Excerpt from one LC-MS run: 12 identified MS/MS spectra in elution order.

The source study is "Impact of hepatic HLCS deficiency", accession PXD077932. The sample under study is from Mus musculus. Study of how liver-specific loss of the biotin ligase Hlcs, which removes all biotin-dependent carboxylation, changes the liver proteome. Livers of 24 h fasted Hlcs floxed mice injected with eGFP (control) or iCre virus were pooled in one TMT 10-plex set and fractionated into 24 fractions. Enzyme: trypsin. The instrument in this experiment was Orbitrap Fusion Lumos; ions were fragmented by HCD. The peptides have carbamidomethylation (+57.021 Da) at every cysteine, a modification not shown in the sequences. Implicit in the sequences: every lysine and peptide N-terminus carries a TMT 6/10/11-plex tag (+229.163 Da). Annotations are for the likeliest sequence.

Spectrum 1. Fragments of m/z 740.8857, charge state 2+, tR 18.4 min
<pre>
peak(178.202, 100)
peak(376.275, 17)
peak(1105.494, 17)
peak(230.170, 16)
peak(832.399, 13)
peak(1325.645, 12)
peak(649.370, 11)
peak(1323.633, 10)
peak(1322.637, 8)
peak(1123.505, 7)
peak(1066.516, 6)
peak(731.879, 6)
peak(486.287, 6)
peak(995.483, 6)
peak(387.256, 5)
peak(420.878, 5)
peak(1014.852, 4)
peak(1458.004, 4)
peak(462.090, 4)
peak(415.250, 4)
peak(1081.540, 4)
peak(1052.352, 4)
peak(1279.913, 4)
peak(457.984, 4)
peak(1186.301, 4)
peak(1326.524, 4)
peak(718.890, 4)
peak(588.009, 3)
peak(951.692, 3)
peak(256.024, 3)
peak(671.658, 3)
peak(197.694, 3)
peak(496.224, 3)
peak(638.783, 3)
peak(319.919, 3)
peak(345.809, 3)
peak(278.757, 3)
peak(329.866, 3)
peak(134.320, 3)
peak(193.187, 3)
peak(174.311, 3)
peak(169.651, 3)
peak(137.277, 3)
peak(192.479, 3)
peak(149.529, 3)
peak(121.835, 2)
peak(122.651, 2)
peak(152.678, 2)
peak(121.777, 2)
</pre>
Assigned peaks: 376.275 (y1), 1105.494 (b11), 230.170 (cleaved tag), 832.399 (b8), 649.370 (y4), 1066.516 (y9), 731.879 (precursor-H2O^2), 486.287 (b4), 995.483 (y8), 387.256 (a3), 415.250 (b3)
Ranking:
1. GGAASGSDSADK: probable
Elemental formula: C54[13C]8H103N15[15N]2O24 | Theoretical neutral mass: 1479.7571 Da | Mass error: -0.2 ppm | Bonds covered: 4 of 11 | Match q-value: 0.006

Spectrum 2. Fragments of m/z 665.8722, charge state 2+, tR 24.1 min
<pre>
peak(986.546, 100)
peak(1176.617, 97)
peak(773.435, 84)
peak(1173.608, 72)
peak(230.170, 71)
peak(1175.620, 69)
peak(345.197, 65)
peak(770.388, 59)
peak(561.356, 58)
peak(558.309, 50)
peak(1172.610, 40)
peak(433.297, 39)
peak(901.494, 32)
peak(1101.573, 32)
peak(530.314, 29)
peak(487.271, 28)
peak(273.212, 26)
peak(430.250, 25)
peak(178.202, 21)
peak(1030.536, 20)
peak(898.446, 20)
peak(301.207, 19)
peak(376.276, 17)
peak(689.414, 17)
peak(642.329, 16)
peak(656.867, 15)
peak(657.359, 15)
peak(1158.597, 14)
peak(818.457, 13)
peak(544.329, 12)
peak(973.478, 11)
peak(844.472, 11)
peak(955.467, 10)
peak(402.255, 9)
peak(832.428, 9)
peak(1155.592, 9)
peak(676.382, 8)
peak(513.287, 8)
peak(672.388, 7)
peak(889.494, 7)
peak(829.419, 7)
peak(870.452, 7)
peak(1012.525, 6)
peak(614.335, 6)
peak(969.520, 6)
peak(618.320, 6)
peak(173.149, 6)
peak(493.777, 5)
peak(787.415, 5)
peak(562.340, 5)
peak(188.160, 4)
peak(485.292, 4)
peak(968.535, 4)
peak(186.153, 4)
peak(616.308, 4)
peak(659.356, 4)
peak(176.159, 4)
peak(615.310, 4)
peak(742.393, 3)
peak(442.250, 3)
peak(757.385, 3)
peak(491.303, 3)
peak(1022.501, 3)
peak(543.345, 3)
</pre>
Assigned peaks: 986.546 (y7), 230.170 (cleaved tag), 345.197 (b1), 770.388 (b5), 561.356 (y3), 433.297 (y2), 898.446 (b6), 376.276 (y1), 689.414 (y4), 642.329 (b4), 656.867 (precursor-H2O^2), 657.359 (precursor-NH3^2), 818.457 (y5), 544.329 (y3-NH3), 955.467 (b7), 513.287 (b3), 672.388 (y4-NH3), 889.494 (y6), 870.452 (a6), 614.335 (a4), 969.520 (y7-NH3), 493.777 (y7^2), 485.292 (a3), 968.535 (y7-H2O), 742.393 (a5), 442.250 (b2), 543.345 (y3-H2O)
Ranking:
1. DPAEQQGK: confident
Elemental formula: C51[13C]8H97N13[15N]2O19 | Theoretical neutral mass: 1329.7294 Da | Mass error: +0.3 ppm | Bonds covered: 7 of 7 | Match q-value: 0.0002

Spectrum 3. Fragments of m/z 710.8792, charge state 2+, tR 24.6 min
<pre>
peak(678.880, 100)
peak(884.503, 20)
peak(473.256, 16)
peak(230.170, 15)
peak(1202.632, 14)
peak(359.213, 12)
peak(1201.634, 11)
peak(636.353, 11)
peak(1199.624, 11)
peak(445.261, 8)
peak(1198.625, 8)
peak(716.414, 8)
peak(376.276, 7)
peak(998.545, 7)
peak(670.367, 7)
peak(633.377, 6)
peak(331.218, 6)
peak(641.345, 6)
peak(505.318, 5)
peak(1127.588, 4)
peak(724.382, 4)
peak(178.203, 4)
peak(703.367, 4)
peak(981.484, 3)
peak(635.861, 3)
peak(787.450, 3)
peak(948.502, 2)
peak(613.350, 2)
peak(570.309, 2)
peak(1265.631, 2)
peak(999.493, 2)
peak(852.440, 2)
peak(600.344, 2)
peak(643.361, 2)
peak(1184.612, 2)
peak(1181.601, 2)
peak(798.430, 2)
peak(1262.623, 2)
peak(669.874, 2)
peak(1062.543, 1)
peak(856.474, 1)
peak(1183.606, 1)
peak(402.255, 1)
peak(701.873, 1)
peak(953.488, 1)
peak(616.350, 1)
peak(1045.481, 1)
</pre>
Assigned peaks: 678.880 (precursor-CH4SO^2), 884.503 (y6-CH4SO), 473.256 (b2), 230.170 (cleaved tag), 359.213 (b1), 445.261 (a2), 716.414 (y4-CH4SO), 376.276 (y1), 998.545 (y7-CH4SO), 633.377 (y3), 331.218 (a1), 641.345 (b4), 505.318 (y2), 724.382 (b5-CH4SO), 981.484 (b7-CH4SO), 787.450 (y5-CH4SO), 948.502 (y6), 613.350 (a4), 570.309 (b3), 852.440 (b6-CH4SO), 1062.543 (y7), 701.873 (precursor-H2O^2), 616.350 (y3-NH3), 1045.481 (b7)
Ranking:
1. ENPAM[Oxidation]QEK: confident
Elemental formula: C54[13C]8H103N13[15N]2O20S | Theoretical neutral mass: 1419.7434 Da | Mass error: +0.3 ppm | Bonds covered: 7 of 7 | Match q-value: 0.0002

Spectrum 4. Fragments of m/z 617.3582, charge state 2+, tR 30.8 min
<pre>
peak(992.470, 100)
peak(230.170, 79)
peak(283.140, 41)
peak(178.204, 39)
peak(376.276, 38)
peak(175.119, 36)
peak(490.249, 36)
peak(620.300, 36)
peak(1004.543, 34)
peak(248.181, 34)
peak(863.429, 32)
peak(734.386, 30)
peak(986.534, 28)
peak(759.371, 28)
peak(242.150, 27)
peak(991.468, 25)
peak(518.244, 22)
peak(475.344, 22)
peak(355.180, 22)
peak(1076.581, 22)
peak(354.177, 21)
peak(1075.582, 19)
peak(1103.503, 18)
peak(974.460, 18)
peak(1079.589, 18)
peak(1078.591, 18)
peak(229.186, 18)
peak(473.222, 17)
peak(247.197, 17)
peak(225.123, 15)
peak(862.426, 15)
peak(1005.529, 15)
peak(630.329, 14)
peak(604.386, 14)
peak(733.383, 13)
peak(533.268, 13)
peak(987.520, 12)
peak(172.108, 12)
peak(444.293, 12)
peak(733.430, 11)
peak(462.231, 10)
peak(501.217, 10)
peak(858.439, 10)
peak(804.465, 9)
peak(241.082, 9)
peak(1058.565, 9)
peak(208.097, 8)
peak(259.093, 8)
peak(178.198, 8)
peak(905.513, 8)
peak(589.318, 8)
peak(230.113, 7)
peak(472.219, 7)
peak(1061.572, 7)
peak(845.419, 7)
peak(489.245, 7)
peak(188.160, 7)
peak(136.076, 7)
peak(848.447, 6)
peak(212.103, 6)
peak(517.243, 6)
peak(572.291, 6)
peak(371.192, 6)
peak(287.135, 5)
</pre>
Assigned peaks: 230.170 (cleaved tag), 376.276 (y1), 759.371 (b5), 475.344 (y2), 630.329 (b4), 604.386 (y3), 733.430 (y4), 858.439 (b6)
Ranking:
1. SSPEEVK: probable
Elemental formula: C48[13C]8H94N10[15N]2O18 | Theoretical neutral mass: 1232.7018 Da | Mass error: +0.0 ppm | Bonds covered: 4 of 6 | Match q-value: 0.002

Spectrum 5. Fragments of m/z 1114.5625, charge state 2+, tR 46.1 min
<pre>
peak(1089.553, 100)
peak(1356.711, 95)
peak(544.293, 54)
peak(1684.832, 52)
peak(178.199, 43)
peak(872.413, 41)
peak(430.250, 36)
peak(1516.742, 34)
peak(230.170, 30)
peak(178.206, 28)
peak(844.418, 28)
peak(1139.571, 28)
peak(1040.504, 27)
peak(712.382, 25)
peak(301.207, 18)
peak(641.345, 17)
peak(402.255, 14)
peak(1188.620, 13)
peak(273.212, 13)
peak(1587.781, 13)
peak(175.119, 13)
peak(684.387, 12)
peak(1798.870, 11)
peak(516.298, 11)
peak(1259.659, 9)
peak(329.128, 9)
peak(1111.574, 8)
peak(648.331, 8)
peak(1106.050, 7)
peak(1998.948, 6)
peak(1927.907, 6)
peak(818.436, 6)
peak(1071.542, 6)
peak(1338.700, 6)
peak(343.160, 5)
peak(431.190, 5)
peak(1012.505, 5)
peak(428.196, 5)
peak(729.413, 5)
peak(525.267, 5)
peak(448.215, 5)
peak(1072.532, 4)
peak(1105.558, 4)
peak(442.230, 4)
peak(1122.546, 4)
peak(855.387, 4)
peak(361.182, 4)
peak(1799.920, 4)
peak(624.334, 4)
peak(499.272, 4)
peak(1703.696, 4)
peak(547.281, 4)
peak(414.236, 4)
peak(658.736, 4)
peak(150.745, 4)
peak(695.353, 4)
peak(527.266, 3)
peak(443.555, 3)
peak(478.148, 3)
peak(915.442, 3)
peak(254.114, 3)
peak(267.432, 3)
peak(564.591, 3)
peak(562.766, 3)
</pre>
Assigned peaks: 1089.553 (y11), 1356.711 (y14), 544.293 (b3), 1684.832 (y17), 872.413 (b6), 430.250 (b2), 1516.742 (y15), 230.170 (cleaved tag), 844.418 (a6), 1139.571 (b9), 1040.504 (b8), 712.382 (b5), 301.207 (b1), 641.345 (b4), 402.255 (a2), 1188.620 (y12), 273.212 (a1), 1587.781 (y16), 175.119 (y1), 684.387 (a5), 1798.870 (y18), 516.298 (a3), 1259.659 (y13), 329.128 (internal-PAC), 1111.574 (a9), 648.331 (y6), 1106.050 (precursor-NH3^2), 1927.907 (y19), 818.436 (y8), 1071.542 (y11-H2O), 1338.700 (y14-H2O), 343.160 (internal-PSSA), 431.190 (y4-NH3), 1012.505 (a8), 428.196 (internal-CPAV), 448.215 (y4), 1072.532 (y11-NH3), 1105.558 (precursor-H2O^2), 442.230 (internal-PSSAV), 1122.546 (b9-NH3), 855.387 (b6-NH3), 361.182 (y3), 547.281 (y5), 695.353 (b5-NH3), 527.266 (b3-NH3)
Ranking:
1. AENPACPAVPSSAVTVSGER: confident
Elemental formula: C90[13C]4H155N26[15N]O33S | Theoretical neutral mass: 2227.1106 Da | Mass error: -0.1 ppm | Bonds covered: 15 of 19 | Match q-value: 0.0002

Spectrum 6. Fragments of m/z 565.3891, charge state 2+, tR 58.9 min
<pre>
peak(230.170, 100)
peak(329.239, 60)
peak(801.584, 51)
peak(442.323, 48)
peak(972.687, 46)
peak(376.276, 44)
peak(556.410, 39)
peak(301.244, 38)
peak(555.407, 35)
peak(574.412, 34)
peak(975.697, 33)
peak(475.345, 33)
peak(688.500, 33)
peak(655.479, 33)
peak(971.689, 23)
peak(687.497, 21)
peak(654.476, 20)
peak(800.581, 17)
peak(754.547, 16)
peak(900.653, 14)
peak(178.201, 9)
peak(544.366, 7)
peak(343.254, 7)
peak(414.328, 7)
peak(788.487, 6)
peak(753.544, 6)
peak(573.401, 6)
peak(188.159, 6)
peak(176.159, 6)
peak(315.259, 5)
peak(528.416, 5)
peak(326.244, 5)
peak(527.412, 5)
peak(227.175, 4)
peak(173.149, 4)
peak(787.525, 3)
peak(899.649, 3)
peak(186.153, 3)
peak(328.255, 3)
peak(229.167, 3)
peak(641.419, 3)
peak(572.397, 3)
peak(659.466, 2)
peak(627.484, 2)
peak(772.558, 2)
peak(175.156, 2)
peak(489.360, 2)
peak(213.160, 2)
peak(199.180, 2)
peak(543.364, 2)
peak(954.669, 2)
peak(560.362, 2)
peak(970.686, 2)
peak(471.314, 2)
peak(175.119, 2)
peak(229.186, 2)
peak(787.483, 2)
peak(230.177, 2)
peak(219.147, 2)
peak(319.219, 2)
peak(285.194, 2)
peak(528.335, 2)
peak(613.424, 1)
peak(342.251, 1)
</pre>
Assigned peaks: 230.170 (cleaved tag), 376.276 (y1), 343.254 (b1), 315.259 (a1), 787.525 (y6), 641.419 (b5), 659.466 (y4), 489.360 (y2), 471.314 (b3), 528.335 (b4), 613.424 (a5)
Ranking:
1. LGAGLIK: probable
Elemental formula: C47[13C]8H98N10[15N]2O12 | Theoretical neutral mass: 1128.7636 Da | Mass error: +0.0 ppm | Bonds covered: 5 of 6 | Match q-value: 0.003

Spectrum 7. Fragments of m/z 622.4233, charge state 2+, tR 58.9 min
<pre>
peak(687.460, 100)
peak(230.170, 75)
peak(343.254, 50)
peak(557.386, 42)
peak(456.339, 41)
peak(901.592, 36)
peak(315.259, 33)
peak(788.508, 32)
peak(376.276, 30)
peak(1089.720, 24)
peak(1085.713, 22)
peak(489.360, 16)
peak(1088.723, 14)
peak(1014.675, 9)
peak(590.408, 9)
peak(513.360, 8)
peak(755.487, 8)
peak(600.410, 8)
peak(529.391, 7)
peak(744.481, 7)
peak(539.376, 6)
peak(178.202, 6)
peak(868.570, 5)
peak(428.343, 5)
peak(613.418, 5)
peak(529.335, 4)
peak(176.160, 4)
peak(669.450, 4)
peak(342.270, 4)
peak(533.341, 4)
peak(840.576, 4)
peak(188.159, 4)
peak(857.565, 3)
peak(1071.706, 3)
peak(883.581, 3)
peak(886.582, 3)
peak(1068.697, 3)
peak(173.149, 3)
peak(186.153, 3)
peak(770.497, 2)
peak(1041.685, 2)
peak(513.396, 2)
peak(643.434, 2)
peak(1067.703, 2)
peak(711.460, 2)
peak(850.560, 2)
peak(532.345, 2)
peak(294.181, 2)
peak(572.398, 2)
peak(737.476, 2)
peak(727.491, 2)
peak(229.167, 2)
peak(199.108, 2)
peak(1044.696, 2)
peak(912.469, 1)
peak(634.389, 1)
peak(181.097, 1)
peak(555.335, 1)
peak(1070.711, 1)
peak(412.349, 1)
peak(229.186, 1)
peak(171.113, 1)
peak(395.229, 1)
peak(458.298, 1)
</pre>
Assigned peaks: 687.460 (y4), 230.170 (cleaved tag), 343.254 (b1), 557.386 (b3), 456.339 (b2), 901.592 (y6), 315.259 (a1), 788.508 (y5), 376.276 (y1), 489.360 (y2), 590.408 (y3), 755.487 (b5), 529.391 (a3), 539.376 (b3-H2O), 868.570 (b6), 428.343 (a2), 613.418 (precursor-H2O^2), 669.450 (y4-H2O), 840.576 (a6), 883.581 (y6-H2O), 770.497 (y5-H2O), 850.560 (b6-H2O), 572.398 (y3-H2O), 737.476 (b5-H2O), 727.491 (a5), 199.108 (internal-TP), 181.097 (internal-TP-H2O), 171.113 (internal-TP-CO)
Ranking:
1. LLTPTLK: confident
Elemental formula: C53[13C]8H108N10[15N]2O14 | Theoretical neutral mass: 1242.8317 Da | Mass error: +0.3 ppm | Bonds covered: 6 of 6

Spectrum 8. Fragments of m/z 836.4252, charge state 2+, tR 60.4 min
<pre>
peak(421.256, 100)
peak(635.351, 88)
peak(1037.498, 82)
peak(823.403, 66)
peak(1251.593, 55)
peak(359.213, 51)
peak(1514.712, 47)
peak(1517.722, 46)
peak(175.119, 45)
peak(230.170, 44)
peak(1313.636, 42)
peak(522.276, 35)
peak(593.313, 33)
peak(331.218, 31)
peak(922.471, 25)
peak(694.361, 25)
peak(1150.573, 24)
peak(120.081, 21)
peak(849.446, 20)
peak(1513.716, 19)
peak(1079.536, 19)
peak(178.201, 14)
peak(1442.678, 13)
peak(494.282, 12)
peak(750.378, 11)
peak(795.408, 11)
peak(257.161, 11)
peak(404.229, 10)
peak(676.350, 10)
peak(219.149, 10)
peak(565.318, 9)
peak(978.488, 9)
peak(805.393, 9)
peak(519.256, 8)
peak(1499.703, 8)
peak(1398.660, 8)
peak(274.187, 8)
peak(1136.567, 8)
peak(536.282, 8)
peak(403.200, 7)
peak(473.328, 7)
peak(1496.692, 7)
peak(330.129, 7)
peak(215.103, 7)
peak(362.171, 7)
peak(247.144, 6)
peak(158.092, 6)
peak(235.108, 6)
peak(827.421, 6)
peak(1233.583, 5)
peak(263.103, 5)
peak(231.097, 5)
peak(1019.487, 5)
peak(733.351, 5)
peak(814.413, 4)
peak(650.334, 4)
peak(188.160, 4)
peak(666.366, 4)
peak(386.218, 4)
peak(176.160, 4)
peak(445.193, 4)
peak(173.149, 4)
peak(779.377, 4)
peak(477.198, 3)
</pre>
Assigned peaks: 421.256 (y3), 635.351 (y5), 1037.498 (b7), 823.403 (b5), 1251.593 (b9), 359.213 (b1), 175.119 (y1), 230.170 (cleaved tag), 1313.636 (y11), 522.276 (b2), 593.313 (b3), 331.218 (a1), 922.471 (b6), 694.361 (b4), 1150.573 (y10), 120.081 (F immonium), 849.446 (y7), 1079.536 (y9), 494.282 (a2), 750.378 (y6), 795.408 (a5), 257.161 (y2-NH3), 404.229 (y3-NH3), 676.350 (b4-H2O), 219.149 (internal-FV-CO), 565.318 (a3), 978.488 (y8), 805.393 (b5-H2O), 519.256 (y4-NH3), 1398.660 (b10), 274.187 (y2), 1136.567 (b8), 536.282 (y4), 330.129 (internal-DVD), 215.103 (internal-VD), 362.171 (internal-VDF), 247.144 (internal-FV), 158.092 (y1-NH3), 235.108 (internal-YA), 827.421 (precursor-H2O^2), 1233.583 (b9-H2O), 263.103 (internal-DF), 231.097 (internal-TE), 1019.487 (b7-H2O), 733.351 (y6-NH3), 666.366 (a4), 445.193 (internal-TEVD), 477.198 (internal-DVDF)
Ranking:
1. EYATEVDVDFVR: confident
Elemental formula: C72[13C]4H115N16[15N]O25 | Theoretical neutral mass: 1670.8355 Da | Mass error: +0.2 ppm | Bonds covered: 11 of 11 | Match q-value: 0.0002

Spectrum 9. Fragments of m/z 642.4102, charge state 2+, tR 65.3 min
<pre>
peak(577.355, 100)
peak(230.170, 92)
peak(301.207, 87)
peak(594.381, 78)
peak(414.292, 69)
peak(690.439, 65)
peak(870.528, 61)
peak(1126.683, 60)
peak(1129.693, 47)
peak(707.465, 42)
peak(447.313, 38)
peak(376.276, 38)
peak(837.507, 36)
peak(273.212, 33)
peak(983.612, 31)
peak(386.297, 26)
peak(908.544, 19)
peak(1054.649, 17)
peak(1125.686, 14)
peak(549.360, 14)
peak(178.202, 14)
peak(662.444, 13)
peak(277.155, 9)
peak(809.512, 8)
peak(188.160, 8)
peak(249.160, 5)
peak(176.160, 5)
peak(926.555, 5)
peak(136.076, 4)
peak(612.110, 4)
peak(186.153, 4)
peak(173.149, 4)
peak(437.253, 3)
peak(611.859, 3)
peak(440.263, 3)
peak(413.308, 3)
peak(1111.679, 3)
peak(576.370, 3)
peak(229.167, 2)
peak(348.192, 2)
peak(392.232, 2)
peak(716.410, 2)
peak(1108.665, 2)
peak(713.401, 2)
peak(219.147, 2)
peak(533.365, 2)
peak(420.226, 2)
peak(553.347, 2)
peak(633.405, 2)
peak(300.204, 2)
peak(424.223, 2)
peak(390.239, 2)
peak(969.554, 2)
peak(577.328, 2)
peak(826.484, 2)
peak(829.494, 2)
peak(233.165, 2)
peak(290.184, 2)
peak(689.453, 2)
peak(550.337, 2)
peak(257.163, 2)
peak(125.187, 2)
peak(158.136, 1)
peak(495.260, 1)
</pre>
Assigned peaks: 577.355 (b3), 230.170 (cleaved tag), 301.207 (b1), 594.381 (y3), 414.292 (b2), 690.439 (b4), 870.528 (y5), 707.465 (y4), 447.313 (y2), 376.276 (y1), 837.507 (b5), 273.212 (a1), 983.612 (y6), 386.297 (a2), 908.544 (b6), 549.360 (a3), 662.444 (a4), 277.155 (internal-IY), 809.512 (a5), 249.160 (internal-IY-CO), 136.076 (Y immonium), 576.370 (y3-H2O), 633.405 (precursor-H2O^2), 424.223 (internal-YIF), 390.239 (internal-IYI), 689.453 (y4-H2O), 495.260 (internal-YIFA)
Ranking:
1. AIYIFAK: confident
Elemental formula: C58[13C]8H104N10[15N]2O13 | Theoretical neutral mass: 1282.8055 Da | Mass error: +0.3 ppm | Bonds covered: 6 of 6 | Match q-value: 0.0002

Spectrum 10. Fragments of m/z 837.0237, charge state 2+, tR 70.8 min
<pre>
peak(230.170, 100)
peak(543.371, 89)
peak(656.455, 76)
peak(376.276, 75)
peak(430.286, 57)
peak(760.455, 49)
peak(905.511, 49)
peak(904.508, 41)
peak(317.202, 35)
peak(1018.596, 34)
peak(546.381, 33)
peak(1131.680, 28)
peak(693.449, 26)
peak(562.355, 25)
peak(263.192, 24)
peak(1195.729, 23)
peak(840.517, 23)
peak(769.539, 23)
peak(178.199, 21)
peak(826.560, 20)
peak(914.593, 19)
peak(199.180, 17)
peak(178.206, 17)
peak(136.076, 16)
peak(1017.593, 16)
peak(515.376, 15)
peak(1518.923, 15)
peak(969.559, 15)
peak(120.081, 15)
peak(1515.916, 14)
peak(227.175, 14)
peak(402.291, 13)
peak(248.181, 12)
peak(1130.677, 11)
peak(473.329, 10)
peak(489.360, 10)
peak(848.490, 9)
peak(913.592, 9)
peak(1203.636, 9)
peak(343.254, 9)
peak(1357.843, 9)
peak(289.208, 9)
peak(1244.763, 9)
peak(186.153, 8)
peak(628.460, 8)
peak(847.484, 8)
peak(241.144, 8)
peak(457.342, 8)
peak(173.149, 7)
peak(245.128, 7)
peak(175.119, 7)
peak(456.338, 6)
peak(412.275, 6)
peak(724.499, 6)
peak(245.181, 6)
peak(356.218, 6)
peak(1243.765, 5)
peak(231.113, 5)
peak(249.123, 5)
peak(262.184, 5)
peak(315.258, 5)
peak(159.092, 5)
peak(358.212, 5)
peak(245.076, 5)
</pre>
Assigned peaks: 230.170 (cleaved tag), 543.371 (b3), 656.455 (b4), 376.276 (y1), 430.286 (b2), 760.455 (y4), 904.508 (y6), 317.202 (b1), 562.355 (y2), 769.539 (b5), 826.560 (b6), 199.180 (internal-LL-CO), 1017.593 (y7), 515.376 (a3), 227.175 (internal-LL), 402.291 (a2), 1130.677 (y8), 913.592 (b7), 289.208 (a1), 628.460 (a4), 847.484 (y5), 412.275 (b2-H2O), 1243.765 (y9), 159.092 (W immonium)
Ranking:
1. SLLLIGSPTWK: confident
Elemental formula: C74[13C]8H135N15[15N]2O19 | Theoretical neutral mass: 1672.0329 Da | Mass error: -0.0 ppm | Bonds covered: 9 of 10 | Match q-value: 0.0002

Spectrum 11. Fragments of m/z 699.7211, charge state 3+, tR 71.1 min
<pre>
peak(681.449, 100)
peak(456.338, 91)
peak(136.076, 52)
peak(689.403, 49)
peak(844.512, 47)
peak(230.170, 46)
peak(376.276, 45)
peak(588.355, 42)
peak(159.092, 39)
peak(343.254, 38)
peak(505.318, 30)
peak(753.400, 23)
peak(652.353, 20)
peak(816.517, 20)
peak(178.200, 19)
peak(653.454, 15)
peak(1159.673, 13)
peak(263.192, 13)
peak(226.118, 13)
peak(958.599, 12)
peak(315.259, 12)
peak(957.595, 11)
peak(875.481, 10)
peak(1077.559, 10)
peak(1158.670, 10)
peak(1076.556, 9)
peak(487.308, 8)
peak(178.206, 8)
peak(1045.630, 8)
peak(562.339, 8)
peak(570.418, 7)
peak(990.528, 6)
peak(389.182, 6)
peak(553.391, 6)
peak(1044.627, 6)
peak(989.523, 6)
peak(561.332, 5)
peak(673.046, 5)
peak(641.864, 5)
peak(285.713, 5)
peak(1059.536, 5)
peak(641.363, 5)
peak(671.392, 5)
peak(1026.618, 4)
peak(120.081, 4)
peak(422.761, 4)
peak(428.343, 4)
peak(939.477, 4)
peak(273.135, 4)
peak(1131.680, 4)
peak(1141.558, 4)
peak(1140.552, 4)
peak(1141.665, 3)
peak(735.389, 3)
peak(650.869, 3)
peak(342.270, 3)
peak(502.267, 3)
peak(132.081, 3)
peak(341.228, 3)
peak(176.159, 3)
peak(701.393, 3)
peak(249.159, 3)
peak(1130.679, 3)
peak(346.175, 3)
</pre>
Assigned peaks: 681.449 (b4), 456.338 (b2), 136.076 (Y immonium), 689.403 (y4-CH4SO), 844.512 (b5), 230.170 (cleaved tag), 376.276 (y1), 588.355 (y3-CH4SO), 159.092 (W immonium), 343.254 (b1), 505.318 (y2), 753.400 (y4), 652.353 (y3), 816.517 (a5), 653.454 (a4), 1159.673 (b8 isotope), 226.118 (internal-PQ), 958.599 (b6 isotope), 315.259 (a1), 957.595 (b6), 875.481 (y5-CH4SO), 1077.559 (y7-CH4SO isotope), 1158.670 (b8), 1076.556 (y7-CH4SO), 487.308 (y2-H2O), 990.528 (y6-CH4SO isotope), 389.182 (internal-PQY), 553.391 (b3), 1044.627 (b7), 989.523 (y6-CH4SO), 1026.618 (b7-H2O), 428.343 (a2), 939.477 (y5), 1131.680 (a8 isotope), 1141.558 (y7 isotope), 1140.552 (y7), 735.389 (y4-H2O), 502.267 (internal-LPQY), 1130.679 (a8)
Ranking:
1. ILPQYLSNWTM[Oxidation]EK: confident
Elemental formula: C91[13C]8H155N19[15N]2O26S | Theoretical neutral mass: 2096.1382 Da | Mass error: +1.6 ppm | Bonds covered: 12 of 12 | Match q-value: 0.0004

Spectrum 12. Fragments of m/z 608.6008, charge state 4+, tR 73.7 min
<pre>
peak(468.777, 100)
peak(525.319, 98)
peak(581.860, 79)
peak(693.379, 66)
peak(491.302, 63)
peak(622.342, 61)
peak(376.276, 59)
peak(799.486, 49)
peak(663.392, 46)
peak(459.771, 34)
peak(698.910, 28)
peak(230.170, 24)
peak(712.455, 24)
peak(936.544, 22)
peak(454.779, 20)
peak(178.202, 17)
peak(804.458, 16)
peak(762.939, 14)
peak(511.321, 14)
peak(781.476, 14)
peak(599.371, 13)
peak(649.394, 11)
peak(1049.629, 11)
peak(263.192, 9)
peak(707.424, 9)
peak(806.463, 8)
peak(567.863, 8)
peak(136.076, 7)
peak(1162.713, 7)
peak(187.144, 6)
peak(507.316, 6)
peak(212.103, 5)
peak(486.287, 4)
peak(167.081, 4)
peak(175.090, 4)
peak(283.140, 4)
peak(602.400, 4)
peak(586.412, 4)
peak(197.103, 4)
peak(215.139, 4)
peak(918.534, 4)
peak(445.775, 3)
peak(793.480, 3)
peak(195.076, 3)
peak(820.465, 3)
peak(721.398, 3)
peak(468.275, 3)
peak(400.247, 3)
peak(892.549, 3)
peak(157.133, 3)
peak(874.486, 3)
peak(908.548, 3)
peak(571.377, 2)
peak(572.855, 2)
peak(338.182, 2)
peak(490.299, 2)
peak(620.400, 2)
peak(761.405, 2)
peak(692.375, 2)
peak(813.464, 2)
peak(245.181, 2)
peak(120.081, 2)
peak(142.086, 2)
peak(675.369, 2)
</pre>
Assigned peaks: 468.777 (b7^2), 525.319 (b8^2), 581.860 (b9^2), 693.379 (y4), 491.302 (y2), 622.342 (y3), 376.276 (y1), 799.486 (b6), 663.392 (b10^2), 459.771 (b7-H2O^2), 698.910 (b11^2), 230.170 (cleaved tag), 712.455 (b5), 936.544 (b7), 804.458 (b13-H2O^2), 762.939 (b12^2), 781.476 (b6-H2O), 599.371 (b4), 1049.629 (b8), 806.463 (y5), 136.076 (Y immonium), 1162.713 (b9), 187.144 (internal-TL-CO), 486.287 (b3), 215.139 (internal-TL), 918.534 (b7-H2O), 468.275 (b3-H2O), 908.548 (a7), 571.377 (a4), 572.855 (b9-H2O^2), 338.182 (internal-ISH), 813.464 (b13^2), 675.369 (y4-H2O)
Ranking:
1. AQGLISHIIYAQTLAMDK: confident
Elemental formula: C104[13C]8H185N25[15N]2O30S | Theoretical neutral mass: 2430.3710 Da | Mass error: +1.3 ppm | Bonds covered: 15 of 17 | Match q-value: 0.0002